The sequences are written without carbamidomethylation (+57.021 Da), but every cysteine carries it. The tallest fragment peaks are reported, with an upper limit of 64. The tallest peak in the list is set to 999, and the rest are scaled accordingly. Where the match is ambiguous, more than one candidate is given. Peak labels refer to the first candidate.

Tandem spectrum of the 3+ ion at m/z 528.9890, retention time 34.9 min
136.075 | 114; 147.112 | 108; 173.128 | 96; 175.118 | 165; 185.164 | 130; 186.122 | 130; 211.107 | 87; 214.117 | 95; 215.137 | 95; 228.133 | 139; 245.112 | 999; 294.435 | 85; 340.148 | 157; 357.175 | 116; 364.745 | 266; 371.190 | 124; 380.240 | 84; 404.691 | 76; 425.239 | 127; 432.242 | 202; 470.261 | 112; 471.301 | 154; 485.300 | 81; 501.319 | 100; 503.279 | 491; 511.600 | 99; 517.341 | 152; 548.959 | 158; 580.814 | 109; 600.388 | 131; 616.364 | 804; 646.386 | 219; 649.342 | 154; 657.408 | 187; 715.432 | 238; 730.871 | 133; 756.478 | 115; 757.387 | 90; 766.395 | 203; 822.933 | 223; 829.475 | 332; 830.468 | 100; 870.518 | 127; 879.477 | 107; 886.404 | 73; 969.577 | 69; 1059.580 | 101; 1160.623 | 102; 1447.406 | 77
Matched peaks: 616.364 y6 | 503.279 y5 | 829.475 y8 | 715.432 y7 | 432.242 y4 | 657.408 b6 | 600.388 b5 | 870.518 b8 | 371.190 internal LADA | 357.175 internal ADAV | 756.478 b7 | 147.112 y1 | 501.319 b4 | 485.300 b9 2+
Putative IDs:
#1 KKMLVGVNVLADAVK, 99%
PTMs: none
Elemental formula: C71H129N19O19S
Cleavages seen: 9 of 14
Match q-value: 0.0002
Precursor neutral mass: 1583.945 Da
Order not shown by the fragments: K1-L4, D12-V14

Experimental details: The digesting enzyme was trypsin. Instrument = Orbitrap Fusion Lumos; fragmentation = HCD.